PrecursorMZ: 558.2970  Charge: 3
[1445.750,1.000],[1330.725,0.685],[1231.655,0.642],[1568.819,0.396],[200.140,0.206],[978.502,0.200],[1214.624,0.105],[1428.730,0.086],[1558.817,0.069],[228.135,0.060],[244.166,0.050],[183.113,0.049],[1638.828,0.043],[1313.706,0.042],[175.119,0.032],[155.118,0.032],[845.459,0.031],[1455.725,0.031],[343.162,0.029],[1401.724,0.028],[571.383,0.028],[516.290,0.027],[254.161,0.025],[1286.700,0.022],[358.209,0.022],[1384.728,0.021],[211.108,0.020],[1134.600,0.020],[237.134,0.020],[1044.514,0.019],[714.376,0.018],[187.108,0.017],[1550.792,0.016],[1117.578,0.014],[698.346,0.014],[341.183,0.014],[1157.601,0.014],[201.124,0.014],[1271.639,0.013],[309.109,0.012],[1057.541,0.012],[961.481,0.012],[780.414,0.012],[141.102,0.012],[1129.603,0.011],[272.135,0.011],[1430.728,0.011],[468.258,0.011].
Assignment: NLDVPRPTYTNLNR (0.99)
Calculated mass: 1671.8693 Da
Explained intensity: 77%
Bonds covered: 9 of 13
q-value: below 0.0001
Peak annotations: {"175.119": "y(1)", "200.140": "a(2)", "211.108": "b(2)-NH3", "228.135": "b(2)", "254.161": "internal PR", "272.135": "y(2)-NH3", "343.162": "b(3)", "468.258": "internal DVPR", "516.290": "y(4)", "714.376": "y(12)-H2O^2", "961.481": "y(8)-NH3", "978.502": "y(8)", "1117.578": "y(9)-NH3", "1129.603": "a(10)", "1134.600": "y(9)", "1157.601": "b(10)", "1214.624": "y(10)-NH3", "1231.655": "y(10)", "1271.639": "b(11)", "1313.706": "y(11)-NH3", "1330.725": "y(11)", "1384.728": "b(12)", "1428.730": "y(12)-NH3", "1445.750": "y(12)"}

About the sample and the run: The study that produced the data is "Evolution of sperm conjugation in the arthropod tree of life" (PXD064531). Peptides were produced with trypsin as the protease. Tandem mass spectra were obtained on Orbitrap Fusion Lumos.